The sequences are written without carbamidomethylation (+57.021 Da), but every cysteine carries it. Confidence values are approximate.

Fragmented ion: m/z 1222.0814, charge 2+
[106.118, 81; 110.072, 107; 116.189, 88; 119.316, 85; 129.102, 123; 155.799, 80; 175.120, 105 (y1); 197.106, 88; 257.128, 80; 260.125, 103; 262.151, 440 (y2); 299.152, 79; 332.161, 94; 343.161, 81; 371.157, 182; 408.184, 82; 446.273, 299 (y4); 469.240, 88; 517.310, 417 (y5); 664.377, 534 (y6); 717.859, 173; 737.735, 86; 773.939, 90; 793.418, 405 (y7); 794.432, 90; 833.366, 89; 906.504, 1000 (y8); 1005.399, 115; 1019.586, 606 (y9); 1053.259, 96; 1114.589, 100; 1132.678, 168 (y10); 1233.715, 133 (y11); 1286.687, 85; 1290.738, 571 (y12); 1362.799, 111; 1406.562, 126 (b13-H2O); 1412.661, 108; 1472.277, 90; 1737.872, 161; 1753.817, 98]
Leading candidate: (+42.01)-TETDTCTACAGTLILEFAALSR, probability 0.99
PTMs: acetylation on the N-terminus
Calculated monoisotopic mass: 2442.1407 Da
Mass error: +3.1 ppm
Matched intensity: 62%
Backbone bonds with an ion: 11 of 21
Order not fixed by the main ion series: T1-A10, A19-L20

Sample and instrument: The sample comes from Homo sapiens. Conditions of this sample: material: kidney tissue; method: LC-MS/MS, Q Exactive HF. The spectra were recorded with HCD fragmentation.